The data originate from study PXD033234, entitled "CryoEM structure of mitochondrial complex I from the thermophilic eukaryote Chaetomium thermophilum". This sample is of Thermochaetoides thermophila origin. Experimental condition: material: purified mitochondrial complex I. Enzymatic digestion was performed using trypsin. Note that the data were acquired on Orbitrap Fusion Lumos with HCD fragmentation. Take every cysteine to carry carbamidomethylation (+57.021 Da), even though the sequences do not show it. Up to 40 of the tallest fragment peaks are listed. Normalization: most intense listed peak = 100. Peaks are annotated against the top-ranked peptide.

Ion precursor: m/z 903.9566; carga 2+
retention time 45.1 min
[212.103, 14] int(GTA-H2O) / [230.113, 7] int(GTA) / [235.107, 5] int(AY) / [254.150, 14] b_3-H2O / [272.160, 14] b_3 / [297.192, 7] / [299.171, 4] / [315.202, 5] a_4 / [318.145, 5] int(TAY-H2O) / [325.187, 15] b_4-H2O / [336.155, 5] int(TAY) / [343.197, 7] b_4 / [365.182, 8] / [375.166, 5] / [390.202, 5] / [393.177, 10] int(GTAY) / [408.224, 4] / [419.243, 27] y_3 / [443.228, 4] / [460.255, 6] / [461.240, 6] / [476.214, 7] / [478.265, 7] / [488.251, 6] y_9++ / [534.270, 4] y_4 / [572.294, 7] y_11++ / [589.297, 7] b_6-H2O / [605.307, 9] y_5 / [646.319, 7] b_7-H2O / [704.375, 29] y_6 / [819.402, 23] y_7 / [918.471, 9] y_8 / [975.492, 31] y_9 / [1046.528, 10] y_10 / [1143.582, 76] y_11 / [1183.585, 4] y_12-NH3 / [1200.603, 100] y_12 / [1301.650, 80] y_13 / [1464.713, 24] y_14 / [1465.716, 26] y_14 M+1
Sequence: IGTAYTGPAGVDVADLMR
Estimated confidence: near certain
Calculated mass: 1805.8982 Da
Mass error: +0.3 ppm
Protein match: Mitochondrial import receptor subunit TOM20 (CTHT_0034620, G0S6E4)
Location: 157-174
Taxon: Chaetomium thermophilum
Measured neutral mass: 1805.899 Da
Residues the ladder does not order: I1-T3, L16-R18